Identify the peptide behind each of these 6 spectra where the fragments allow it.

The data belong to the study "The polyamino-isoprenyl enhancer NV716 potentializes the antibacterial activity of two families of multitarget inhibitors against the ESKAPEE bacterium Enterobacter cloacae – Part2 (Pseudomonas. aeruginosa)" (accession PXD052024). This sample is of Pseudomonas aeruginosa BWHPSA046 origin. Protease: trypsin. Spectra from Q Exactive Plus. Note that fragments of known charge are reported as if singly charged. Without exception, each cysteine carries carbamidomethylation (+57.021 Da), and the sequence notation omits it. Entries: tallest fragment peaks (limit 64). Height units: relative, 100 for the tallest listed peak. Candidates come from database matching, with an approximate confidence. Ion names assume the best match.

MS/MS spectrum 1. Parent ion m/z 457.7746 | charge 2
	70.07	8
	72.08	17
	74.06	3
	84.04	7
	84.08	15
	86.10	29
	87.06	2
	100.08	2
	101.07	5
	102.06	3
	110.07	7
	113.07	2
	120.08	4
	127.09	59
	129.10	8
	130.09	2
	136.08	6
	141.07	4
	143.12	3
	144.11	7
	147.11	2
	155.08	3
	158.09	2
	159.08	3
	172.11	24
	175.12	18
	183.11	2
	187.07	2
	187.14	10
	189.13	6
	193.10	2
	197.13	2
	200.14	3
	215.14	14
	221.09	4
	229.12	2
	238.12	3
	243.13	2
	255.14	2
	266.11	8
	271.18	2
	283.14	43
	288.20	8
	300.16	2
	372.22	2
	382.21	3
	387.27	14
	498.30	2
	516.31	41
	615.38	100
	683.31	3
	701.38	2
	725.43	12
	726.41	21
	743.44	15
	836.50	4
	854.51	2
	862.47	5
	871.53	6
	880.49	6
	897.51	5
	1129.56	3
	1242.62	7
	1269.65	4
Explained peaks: y1 +R = 175.12, y2 +L = 288.20, y3 +V = 387.27, y4 +E = 516.31, y5 +V = 615.38, y6 +Q = 743.44, y6^2 = 372.22, b2 +K[Carbamyl]Q = 300.16, y1-NH3 = 158.09, y2-NH3 = 271.18, y4-H2O = 498.30, y6-H2O = 725.43, y6-NH3 = 726.41, b2-NH3 = 283.14, b3-NH3 = 382.21, a1 = 144.11, int(VE) = 229.12, imm V = 72.08, imm E-H2O = 84.04, imm L/I = 86.10, imm Q = 101.07, imm E = 102.06
Candidate peptides:
#1 K[Carbamyl]QVEVLR (confidence 0.50)
#2 [Carbamyl]-KQVEVLR (confidence 0.40)
These differ only in where the modification sits.

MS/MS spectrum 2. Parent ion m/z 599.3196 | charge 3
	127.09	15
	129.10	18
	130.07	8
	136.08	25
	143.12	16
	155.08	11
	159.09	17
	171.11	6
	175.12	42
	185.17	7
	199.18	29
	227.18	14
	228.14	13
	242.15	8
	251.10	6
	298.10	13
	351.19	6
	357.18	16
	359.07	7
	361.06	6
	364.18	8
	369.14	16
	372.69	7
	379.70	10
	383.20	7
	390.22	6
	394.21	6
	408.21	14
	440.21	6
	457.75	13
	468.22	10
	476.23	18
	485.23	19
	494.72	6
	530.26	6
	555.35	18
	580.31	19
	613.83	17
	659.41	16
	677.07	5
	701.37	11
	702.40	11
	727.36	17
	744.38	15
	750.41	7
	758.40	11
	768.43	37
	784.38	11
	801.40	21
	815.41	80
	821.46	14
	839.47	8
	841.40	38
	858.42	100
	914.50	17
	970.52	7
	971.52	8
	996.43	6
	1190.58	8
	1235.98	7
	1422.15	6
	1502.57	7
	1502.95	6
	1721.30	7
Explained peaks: nothing assigned
Candidate peptides: unknown

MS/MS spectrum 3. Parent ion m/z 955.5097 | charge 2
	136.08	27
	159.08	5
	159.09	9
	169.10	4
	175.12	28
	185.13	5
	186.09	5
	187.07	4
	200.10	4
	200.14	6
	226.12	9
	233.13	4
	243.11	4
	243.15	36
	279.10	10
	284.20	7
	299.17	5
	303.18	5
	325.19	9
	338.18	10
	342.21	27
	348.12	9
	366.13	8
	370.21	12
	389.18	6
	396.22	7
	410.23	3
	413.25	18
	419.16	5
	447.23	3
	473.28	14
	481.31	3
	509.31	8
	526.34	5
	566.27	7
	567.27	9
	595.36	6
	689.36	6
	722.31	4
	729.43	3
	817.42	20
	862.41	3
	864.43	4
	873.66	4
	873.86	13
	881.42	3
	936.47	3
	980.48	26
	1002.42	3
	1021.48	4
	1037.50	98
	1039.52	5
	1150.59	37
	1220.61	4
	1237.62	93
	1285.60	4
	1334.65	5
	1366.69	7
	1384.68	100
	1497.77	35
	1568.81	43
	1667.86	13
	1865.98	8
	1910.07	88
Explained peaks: y1 +R = 175.12, y2 +Q = 303.18, y4 +AV = 473.28, y6 +TD = 689.36, y7 +Q = 817.42, y8 +Y = 980.48, y9 +G = 1037.50, y10 +L = 1150.59, y11 +S = 1237.62, y12 +F = 1384.68, y13 +L = 1497.77, y14 +A = 1568.81, y15 +V = 1667.86, b2 +AK[Carbamyl] = 243.15, b3 +V = 342.21, b4 +A = 413.25, b5 +L = 526.34, b2-NH3 = 226.12, b3-NH3 = 325.19, b4-NH3 = 396.22, b5-NH3 = 509.31, int(DA-CO) = 159.08, int(AL) = 185.13, int(DA) = 187.07, int(VAL) = 284.20, int(AVQ) = 299.17, imm Y = 136.08
Candidate peptides:
#1 AK[Carbamyl]VALFSLGYQTDAVQR (confidence 0.85)
#2 anything else (confidence 0.15)
Mods: carbamylation on K2 | Formula: C85H136N24O26

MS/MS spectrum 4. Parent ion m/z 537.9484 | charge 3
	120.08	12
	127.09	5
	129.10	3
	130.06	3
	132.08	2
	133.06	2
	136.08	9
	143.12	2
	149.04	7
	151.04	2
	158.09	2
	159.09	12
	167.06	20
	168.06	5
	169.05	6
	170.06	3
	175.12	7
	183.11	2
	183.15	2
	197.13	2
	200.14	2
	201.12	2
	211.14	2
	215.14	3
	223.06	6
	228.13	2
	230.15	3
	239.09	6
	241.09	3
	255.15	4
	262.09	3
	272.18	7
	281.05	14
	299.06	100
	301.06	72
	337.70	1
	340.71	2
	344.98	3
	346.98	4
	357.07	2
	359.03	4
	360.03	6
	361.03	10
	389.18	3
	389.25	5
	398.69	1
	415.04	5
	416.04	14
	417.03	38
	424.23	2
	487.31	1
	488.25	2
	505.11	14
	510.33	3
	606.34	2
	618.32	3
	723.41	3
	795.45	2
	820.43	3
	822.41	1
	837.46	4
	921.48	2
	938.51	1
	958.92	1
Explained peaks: y1 +R = 175.12, y3 +TI = 389.25, y5 +YK[Carbamyl] = 723.41, y6 +N = 837.46, y7 +T = 938.51, y1-NH3 = 158.09, y6-NH3 = 820.43, y7-NH3 = 921.48, a2 = 272.18, imm Y = 136.08, imm W = 159.09
Candidate peptides:
#1 WLGGM[Oxidation]LTNYK[Carbamyl]TIR (confidence 0.40)
#2 anything else (confidence 0.60)

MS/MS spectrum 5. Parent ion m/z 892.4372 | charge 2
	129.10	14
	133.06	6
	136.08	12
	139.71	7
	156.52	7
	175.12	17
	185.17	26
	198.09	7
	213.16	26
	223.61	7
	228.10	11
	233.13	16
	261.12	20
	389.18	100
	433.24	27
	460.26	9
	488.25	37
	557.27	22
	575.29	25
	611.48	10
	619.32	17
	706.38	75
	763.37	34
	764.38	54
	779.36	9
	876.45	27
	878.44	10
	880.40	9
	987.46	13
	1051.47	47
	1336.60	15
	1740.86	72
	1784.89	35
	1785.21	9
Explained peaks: y1 +R = 175.12, y6 = 779.36, y7 +T = 880.40, y9 +GN = 1051.47, y12 +GDL = 1336.60, b2 +LV = 213.16, y9-CH4SO = 987.46, a2 = 185.17
Candidate peptides:
#1 LVFSGDLGNTCSPLM[Oxidation]R via the M+1 peak (confidence 0.90)
Mods: oxidation on M15 | Formula: C75H123N21O25S2 | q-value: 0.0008

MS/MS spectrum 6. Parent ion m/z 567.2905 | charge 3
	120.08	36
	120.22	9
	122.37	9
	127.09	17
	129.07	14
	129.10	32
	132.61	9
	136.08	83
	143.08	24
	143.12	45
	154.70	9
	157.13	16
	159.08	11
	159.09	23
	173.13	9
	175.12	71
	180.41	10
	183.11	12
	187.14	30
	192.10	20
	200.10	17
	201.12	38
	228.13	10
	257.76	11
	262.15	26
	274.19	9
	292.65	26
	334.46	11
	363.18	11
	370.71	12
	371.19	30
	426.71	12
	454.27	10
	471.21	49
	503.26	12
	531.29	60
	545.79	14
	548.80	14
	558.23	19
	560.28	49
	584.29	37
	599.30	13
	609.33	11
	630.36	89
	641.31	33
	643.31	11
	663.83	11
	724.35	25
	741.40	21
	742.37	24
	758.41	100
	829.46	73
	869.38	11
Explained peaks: y1 +R = 175.12, y4 +ENL = 531.29, y5 +V = 630.36, y6 +Q = 758.41, y7 +A = 829.46, b4 = 471.21, b5 +L = 584.29, b5^2 = 292.65, b6 +G = 641.31, b7 +T = 742.37, y6-NH3 = 741.40, y6-H2O^2 = 370.71, y6-NH3^2 = 371.19, b7-H2O = 724.35, b8-H2O^2 = 426.71, int(GT) = 159.08, int(QA) = 200.10
Candidate peptides:
#1 HSM[Oxidation]VLGTQAQVENLR via the M+1 peak (confidence 0.98)
Mods: oxidation on M3 | Formula: C70H119N23O24S | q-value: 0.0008